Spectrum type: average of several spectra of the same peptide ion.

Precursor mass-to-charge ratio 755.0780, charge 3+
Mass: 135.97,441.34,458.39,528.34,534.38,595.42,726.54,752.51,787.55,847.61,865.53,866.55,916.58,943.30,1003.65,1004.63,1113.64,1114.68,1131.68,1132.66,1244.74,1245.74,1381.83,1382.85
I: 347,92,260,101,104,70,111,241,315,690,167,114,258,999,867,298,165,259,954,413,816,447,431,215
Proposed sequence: QHIATAFLHLQSEISEALVR
Est. probability: 90%
Modifications: none; Formula: C101H163N29O30; Calculated mass: 2262.2121 Da; Backbone bonds with an ion: 8 of 19; Residues whose order the peaks leave open: Q1-I3, A4-L8, I14-E16, A17-R20
Annotation:
ion	m/z
y4	458.39
y7	787.55
y8	916.58
y9	1003.65
y10	1131.68
y11	1244.74
y12	1381.83
y17++	943.30
y4-NH3	441.34
y10-H2O	1113.64
b5-NH3	534.38
b7-NH3	752.51
b8-NH3	865.53
b10-H2O or y10-NH3	1114.68
b8-NH3 M+1	866.55
y9 M+1	1004.63
y11 M+1	1245.74
y12 M+1	1382.85

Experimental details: Taxon: Zea mays. Fragmentation method: HCD. Expect fragment mass errors of up to 0.5 m/z.